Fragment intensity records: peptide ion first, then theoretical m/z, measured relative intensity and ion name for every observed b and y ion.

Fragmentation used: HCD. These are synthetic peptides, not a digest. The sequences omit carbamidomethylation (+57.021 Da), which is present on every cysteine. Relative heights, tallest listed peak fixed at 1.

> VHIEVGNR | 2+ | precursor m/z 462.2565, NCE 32
175.119/0.050 <y1>, 237.135/0.570 <b2>, 346.183/0.050 <y3>, 350.219/0.110 <b3>, 412.722/0.460 <y7++>
445.252/0.190 <y4>, 479.261/0.030 <b4>, 574.294/0.570 <y5>, 687.378/1.000 <y6>, 824.437/0.030 <y7>

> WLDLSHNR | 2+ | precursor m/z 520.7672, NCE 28
175.119/0.030 <y1>, 289.162/0.090 <y2>, 300.171/0.130 <b2>, 313.672/0.020 <y5++>, 371.186/0.110 <y6++>
415.198/0.120 <b3>, 426.221/0.130 <y3>, 427.728/0.120 <y7++>, 513.253/0.230 <y4>, 626.337/0.230 <y5>
741.364/1.000 <y6>, 854.448/0.250 <y7>

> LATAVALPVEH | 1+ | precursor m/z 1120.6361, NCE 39
156.077/1.000 <y1>, 185.128/0.260 <b2>, 285.119/0.570 <y2>, 286.176/0.270 <b3>, 357.213/0.300 <b4>
384.188/0.130 <y3>, 456.282/0.180 <b5>, 481.241/0.560 <y4>, 527.319/0.090 <b6>, 594.325/0.040 <y5>
665.362/0.010 <y6>

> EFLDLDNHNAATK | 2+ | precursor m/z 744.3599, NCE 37
147.113/0.420 <y1>, 248.160/0.550 <y2>, 277.118/1.000 <b2>, 319.198/0.210 <y3>, 321.172/0.030 <y6++>
378.193/0.070 <y7++>, 390.235/0.180 <y4>, 435.707/0.100 <y8++>, 492.249/0.170 <y9++>, 504.278/0.460 <y5>
505.229/0.090 <b4>, 549.762/0.190 <y10++>, 606.304/0.150 <y11++>, 641.337/0.350 <y6>, 679.839/0.050 <y12++>
755.379/0.360 <y7>, 870.406/0.500 <y8>, 983.490/0.310 <y9>, 1098.517/0.560 <y10>, 1169.522/0.050 <b10>
1211.601/0.220 <y11>, 1240.559/0.020 <b11>

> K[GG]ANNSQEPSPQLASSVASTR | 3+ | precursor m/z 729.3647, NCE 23
314.182/0.040 <b2>, 363.199/0.060 <y3>, 434.236/0.250 <y4>, 443.704/0.060 <b7++>, 492.231/0.030 <b8++>
533.304/0.180 <y5>, 535.747/0.060 <b9++>, 542.268/0.030 <b4>, 558.804/1.000 <y11++>, 602.320/0.040 <y12++>
620.336/0.220 <y6>, 629.300/0.030 <b5>, 648.302/0.190 <b11++>, 650.846/0.590 <y13++>, 704.844/0.250 <b12++>
707.368/0.440 <y7>, 715.368/0.050 <y14++>, 740.363/0.230 <b13++>, 757.359/0.100 <b6>, 778.405/0.470 <y8>
779.397/0.130 <y15++>, 783.879/0.070 <b14++>, 827.395/0.050 <b15++>, 876.929/0.070 <b16++>, 886.401/0.470 <b7>
891.489/0.220 <y9>, 1019.548/0.050 <y10>, 1070.486/0.450 <b9>, 1116.601/0.240 <y11>, 1300.686/0.110 <y13>

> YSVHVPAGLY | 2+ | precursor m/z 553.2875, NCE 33
182.081/0.920 <y1>, 251.103/0.020 <b2>, 295.165/0.110 <y2>, 377.698/0.010 <b7++>, 406.208/0.010 <b8++>
487.230/0.430 <b4>, 520.277/0.080 <y5>, 586.298/1.000 <b5>, 619.345/0.010 <y6>, 683.351/0.020 <b6>
754.388/0.060 <b7>, 811.410/0.390 <b8>, 924.494/0.150 <b9>, 942.504/0.010 <y9>

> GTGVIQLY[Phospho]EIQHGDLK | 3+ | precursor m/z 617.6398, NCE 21
147.113/0.030 <y1>, 159.076/0.150 <b2>, 216.098/0.030 <b3>, 260.197/0.140 <y2>, 315.166/0.210 <b4>
349.185/0.030 <y6++>, 428.250/0.080 <b5>, 556.309/0.020 <b6>, 569.304/0.020 <y5>, 591.763/0.120 <y9++>
648.305/0.190 <y10++>, 669.393/0.010 <b7>, 712.334/0.360 <y11++>, 768.877/1.000 <y12++>, 796.361/0.110 <b14++>
818.411/0.090 <y13++>, 846.921/0.780 <y14++>

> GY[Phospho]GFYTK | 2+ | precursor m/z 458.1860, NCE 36
147.113/0.670 <y1>, 248.160/1.000 <y2>, 301.058/0.760 <b2>, 358.080/0.810 <b3>, 411.224/0.480 <y3>
505.148/0.080 <b4>, 558.292/0.110 <y4>, 615.314/0.560 <y5>, 668.212/0.010 <b5>, 858.343/0.040 <y6>

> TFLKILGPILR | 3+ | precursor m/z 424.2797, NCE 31
175.119/0.209 <y1>, 249.123/0.269 <b2>, 249.674/0.403 <y4++>, 278.184/0.075 <y5++>, 288.203/0.284 <y2>
362.207/0.075 <b3>, 401.287/0.358 <y3>, 455.316/0.299 <y8++>, 490.302/0.045 <b4>, 498.340/0.448 <y4>
511.858/0.149 <y9++>, 555.361/1.000 <y5>, 585.392/0.134 <y10++>, 603.386/0.164 <b5>, 668.445/0.746 <y6>
773.492/0.090 <b7>, 781.529/0.776 <y7>, 909.624/0.075 <y8>

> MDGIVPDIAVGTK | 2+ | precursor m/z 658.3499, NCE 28
147.113/0.030 <y1>, 247.075/0.100 <b2>, 304.096/0.260 <b3>, 305.182/0.040 <y3>, 400.729/0.030 <y8++>
404.250/0.040 <y4>, 417.180/0.200 <b4>, 450.263/0.020 <y9++>, 475.287/0.030 <y5>, 516.249/0.060 <b5>
588.372/0.040 <y6>, 703.398/0.020 <y7>, 800.451/1.000 <y8>, 899.520/0.510 <y9>, 1012.604/0.020 <y10>
1069.625/0.110 <y11>, 1184.652/0.050 <y12>

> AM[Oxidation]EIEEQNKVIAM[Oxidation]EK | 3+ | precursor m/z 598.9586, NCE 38
147.113/0.472 <y1>, 219.080/0.888 <b2>, 276.155/0.517 <y2>, 348.122/0.663 <b3>, 417.741/0.034 <y7++>
423.191/0.494 <y3>, 461.206/0.146 <b4>, 494.228/0.899 <y4>, 603.313/0.101 <y10++>, 607.312/1.000 <y5>
667.835/0.225 <y11++>, 706.380/0.730 <y6>, 724.377/0.146 <y12++>, 788.898/0.045 <y13++>, 834.475/0.214 <y7>
948.518/0.214 <y8>, 1076.577/0.045 <y9>, 1205.620/0.045 <y10>, 1334.662/0.034 <y11>